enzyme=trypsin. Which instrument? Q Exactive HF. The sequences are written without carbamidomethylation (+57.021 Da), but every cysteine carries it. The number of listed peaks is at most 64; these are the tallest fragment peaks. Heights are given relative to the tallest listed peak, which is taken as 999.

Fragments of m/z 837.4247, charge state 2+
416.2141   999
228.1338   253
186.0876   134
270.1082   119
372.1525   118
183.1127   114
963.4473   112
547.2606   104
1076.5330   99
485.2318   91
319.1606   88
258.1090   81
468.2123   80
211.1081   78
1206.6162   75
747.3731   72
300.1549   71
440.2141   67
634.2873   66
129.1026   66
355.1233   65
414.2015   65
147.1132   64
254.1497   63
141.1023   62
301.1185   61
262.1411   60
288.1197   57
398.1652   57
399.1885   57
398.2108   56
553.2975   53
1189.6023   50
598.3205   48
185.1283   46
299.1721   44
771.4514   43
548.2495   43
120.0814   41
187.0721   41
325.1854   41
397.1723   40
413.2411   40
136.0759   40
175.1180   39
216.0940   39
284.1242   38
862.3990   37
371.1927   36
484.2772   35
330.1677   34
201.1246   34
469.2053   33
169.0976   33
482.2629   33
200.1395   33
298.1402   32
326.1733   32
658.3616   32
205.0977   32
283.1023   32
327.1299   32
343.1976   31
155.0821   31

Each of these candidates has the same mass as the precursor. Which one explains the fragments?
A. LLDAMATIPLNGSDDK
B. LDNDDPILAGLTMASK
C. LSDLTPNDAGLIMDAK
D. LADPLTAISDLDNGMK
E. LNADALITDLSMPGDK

The answer is E. b and y ions with a match: 3 for A, 1 for B, 2 for C, 3 for D and 15 for E.

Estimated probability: 0.99
Fragment annotation:
y1-H2O+ 129.1026
y1+ 147.1132
int PG 155.0821
int LS-H2O 183.1127
int AL 185.1283
int NA 186.0876
int AD 187.0721
a2+ 200.1395
int LS 201.1246
b2-NH3+ 211.1081
b2+ 228.1338
int ADA 258.1090
y2+ 262.1411
int PGD 270.1082
b3+ 299.1721
int DAL 300.1549
y3+ 319.1606
int ITD 330.1677
int ADAL 371.1927
int NADA 372.1525
b4-NH3+ 397.1723
y4-NH3+ 399.1885
int DALI 413.2411
b4+ 414.2015
y4+ 416.2141
b5-NH3+ 468.2123
b5+ 485.2318
y5+ 547.2606
b6+ 598.3205
y6+ 634.2873
y7+ 747.3731
y8+ 862.3990
y9+ 963.4473
y10+ 1076.5330